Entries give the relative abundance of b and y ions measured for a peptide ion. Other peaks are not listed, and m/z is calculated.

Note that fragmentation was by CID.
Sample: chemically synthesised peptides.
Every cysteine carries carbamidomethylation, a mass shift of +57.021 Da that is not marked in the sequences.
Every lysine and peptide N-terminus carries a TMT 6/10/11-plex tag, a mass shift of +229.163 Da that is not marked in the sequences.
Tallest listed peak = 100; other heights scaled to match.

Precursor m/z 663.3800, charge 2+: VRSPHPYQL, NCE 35
260.160, 5 = y2
329.239, 3 = b1
403.745, 11 = b5++
423.224, 1 = y3
452.272, 7 = b6++
485.340, 5 = b2
520.277, 42 = y4
533.803, 47 = b7++
572.372, 4 = b3
597.833, 100 = b8++
754.388, 5 = y6
806.483, 67 = b5
841.420, 1 = y7
997.521, 5 = y8
1066.599, 4 = b7

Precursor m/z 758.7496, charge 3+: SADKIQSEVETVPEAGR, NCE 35
303.178, 23 = y3
317.202, 4 = b1
388.239, 4 = b2
430.766, 13 = b4++
432.220, 2 = y4
487.308, 23 = b5++
503.266, 51 = b3
529.273, 48 = y5
551.337, 24 = b6++
587.291, 2 = y11++
594.853, 19 = b7++
628.341, 11 = y6
651.320, 3 = y12++
659.374, 48 = b8++
707.862, 2 = y13++
708.909, 45 = b9++
729.389, 24 = y7
773.430, 68 = b10++
823.954, 61 = b11++
858.432, 29 = y8
860.524, 10 = b4
873.488, 17 = b12++
886.491, 100 = y14++
922.014, 1 = b13++
944.005, 4 = y15++
957.500, 28 = y9
973.608, 5 = b5
979.523, 12 = y16++
986.536, 20 = b14++
1022.054, 1 = b15++
1050.565, 20 = b16++
1086.543, 8 = y10
1101.667, 3 = b6
1173.575, 18 = y11
1301.633, 7 = y12
1317.741, 2 = b8
1414.717, 3 = y13
1416.810, 1 = b9

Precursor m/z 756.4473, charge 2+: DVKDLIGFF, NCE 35
313.155, 1 = y2
345.197, 7 = b1
444.266, 2 = b2
458.779, 100 = b4++
515.321, 46 = b5++
571.863, 56 = b6++
596.344, 2 = y5
600.374, 59 = b7++
673.908, 57 = b8++
801.523, 2 = b3
916.550, 10 = b4
1029.635, 4 = b5
1068.629, 3 = y7
1142.719, 4 = b6
1167.698, 7 = y8
1199.740, 3 = b7